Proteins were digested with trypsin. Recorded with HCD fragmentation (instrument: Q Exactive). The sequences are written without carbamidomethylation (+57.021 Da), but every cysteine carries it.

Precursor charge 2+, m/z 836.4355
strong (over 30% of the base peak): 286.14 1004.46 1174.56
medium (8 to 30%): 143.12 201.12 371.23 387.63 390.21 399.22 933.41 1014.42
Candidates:
1. AVDIVGIAVDDVDQSR (90%)
Mass error: +5.3 ppm
Intensity explained: 87%
Bonds covered: 6 of 15
Order taken from the database: A1-D3, G6-I7, V9-D13, Q14-R16
Assignments:
  143.12 a2
  286.14 b3
  371.23 a4
  390.21 y3
  399.22 b4
  933.41 y8
  1004.46 y9
  1174.56 y11